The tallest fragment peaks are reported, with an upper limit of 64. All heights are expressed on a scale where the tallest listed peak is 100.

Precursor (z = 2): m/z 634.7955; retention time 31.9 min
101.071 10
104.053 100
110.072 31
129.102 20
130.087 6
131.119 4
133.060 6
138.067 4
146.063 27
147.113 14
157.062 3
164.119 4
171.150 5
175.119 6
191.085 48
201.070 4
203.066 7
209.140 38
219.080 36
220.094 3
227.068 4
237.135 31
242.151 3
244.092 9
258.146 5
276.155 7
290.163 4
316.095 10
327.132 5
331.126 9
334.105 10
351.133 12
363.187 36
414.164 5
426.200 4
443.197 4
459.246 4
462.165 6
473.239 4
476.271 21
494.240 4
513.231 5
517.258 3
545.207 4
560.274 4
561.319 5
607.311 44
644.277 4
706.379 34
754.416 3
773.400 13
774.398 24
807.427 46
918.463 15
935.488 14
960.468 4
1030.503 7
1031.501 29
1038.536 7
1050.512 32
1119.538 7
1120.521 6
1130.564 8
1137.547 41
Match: MSDQTVMLSEK
Est. probability: 99%
Alternative assignments: none close
PTMs: none | Chemical formula: C51H89N13O20S2 | Calculated monoisotopic mass: 1267.5788 Da | Mass error: -1.9 ppm | Share of listed intensity explained: 65% | Bonds covered: 10 of 10 | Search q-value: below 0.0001 | Protein: Aminotransferase (Pden_3984, A1B956)
Ions assigned:
104.053: Imm-M
191.085: a2+
807.427: y7+
607.311: y5+
1137.547: y10+
363.187: y3+
219.080: b2+
706.379: y6+
1050.512: y9+
476.271: y4+
129.102: y1-H2O+
918.463: y8-NH3+
935.488: y8+
147.113: y1+
334.105: b3+
101.071: Imm-Q
316.095: b3-H2O+
244.092: DQ internal
331.126: SDQ internal
1119.538: y10-H2O+
203.066: SD internal
276.155: y2+
130.087: y1-NH3+
1120.521: y10-NH3+
462.165: b4+
258.146: y2-H2O+
644.277: b6-H2O+
459.246: y4-NH3+
201.070: b2-H2O+
560.274: y10-H2O++
545.207: b5-H2O+

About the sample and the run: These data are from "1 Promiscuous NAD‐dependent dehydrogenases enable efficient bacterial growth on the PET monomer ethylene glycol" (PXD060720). Taxonomy: Paracoccus denitrificans SD1. Conditions of this sample: material: cells. Digestion: trypsin. Fragmentation: HCD; instrument: Orbitrap Exploris 480.